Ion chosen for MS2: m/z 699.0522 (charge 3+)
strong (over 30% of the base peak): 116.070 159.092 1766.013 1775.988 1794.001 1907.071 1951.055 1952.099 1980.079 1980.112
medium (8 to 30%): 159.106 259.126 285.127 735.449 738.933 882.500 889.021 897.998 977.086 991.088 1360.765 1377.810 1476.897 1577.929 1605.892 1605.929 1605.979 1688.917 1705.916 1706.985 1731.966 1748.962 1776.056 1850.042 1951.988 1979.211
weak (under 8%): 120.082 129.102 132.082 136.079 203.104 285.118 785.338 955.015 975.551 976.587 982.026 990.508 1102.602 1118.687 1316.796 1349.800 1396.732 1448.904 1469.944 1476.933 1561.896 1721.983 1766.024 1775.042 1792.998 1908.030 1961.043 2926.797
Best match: TPPRLVAPRFLEVETSWP
Certainty: good
Mods: none
Molecular formula: C98H151N25O26
Intensity explained: 59%
Cleavages seen: 7 of 17
From protein: Intercellular adhesion molecule 3 (ICAM3, P32942)
Taxon: Homo sapiens
Residues whose order the peaks leave open: T1-A7, P8-E12
Peak labels: 116.070 is y1, 120.082 is imm(F), 159.092 is imm(W), 735.449 is b7, 738.933 is b13(2+), 889.021 is b16-NH3(2+), 982.026 is b17-NH3(2+), 990.508 is b17(2+), 1118.687 is b10-NH3, 1349.800 is a12, 1360.765 is b12-NH3, 1377.810 is b12, 1476.897 is b13, 1577.929 is a14, 1605.929 is b14, 1688.917 is b15-H2O, 1706.985 is b15, 1766.013 is a16, 1775.988 is b16-H2O, 1794.001 is b16, 1952.099 is a17, 1980.079 is b17

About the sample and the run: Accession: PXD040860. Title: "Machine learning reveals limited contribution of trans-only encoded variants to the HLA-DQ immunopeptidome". Species: Homo sapiens. Recorded for this sample: run type: fraction series; strain: IHW09090; material: HLA-homozygous B lymphoblastoid cells; medium: RPMI with 15% fetal bovine serum and sodium pyruvate; extract: HLA-DQ-bound peptides (SPVL3 antibody affinity eluate); fraction: RP-HPLC fraction 25. No protease step here; the peptides were measured undigested. Run on TripleTOF 5600.